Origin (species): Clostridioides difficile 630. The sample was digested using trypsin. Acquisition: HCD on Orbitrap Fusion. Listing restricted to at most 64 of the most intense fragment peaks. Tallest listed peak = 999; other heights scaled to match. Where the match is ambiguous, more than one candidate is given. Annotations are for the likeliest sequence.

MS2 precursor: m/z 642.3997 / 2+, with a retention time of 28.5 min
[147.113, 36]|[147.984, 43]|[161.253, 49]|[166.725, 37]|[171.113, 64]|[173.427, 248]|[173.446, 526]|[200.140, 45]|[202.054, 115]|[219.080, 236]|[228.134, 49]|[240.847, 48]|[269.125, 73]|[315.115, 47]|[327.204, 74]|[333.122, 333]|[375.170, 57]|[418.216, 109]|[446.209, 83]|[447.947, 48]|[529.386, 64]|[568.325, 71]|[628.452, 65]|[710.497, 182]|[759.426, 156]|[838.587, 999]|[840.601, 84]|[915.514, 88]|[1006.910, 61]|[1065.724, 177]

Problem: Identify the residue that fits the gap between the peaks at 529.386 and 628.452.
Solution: Observed difference: 99.066. Matching residue: valine (V). Residue mass: 99.068.

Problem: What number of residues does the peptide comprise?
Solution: Number of residues: 11.

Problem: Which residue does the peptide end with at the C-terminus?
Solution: Residue: lysine (K).

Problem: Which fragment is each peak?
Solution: 147.113 [y1 +K], 529.386 [y4 +IIR], 628.452 [y5 +V], 838.587 [y7 +PL], 1065.724 [y9 +NL], 219.080 [b2 +AM(+15.99)], 333.122 [b3 +N], 446.209 [b4 +L], 269.125 [b3-CH4SO], 315.115 [b3-H2O], 418.216 [a4], 200.140 [internal NL-CO], 228.134 [internal NL], 375.170 [internal M(+15.99)NL]

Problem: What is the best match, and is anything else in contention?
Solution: AM(+15.99)NLPLVIIRK, 99%

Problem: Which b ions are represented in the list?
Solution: b2, b3 and b4.

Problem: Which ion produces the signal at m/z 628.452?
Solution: m/z 628.452: y5, the last 5 residues (VIIRK), charge 1+.

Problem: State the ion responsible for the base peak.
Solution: You are looking at y7 at m/z 838.587, which corresponds to the last 7 residues (PLVIIRK), charge 1+.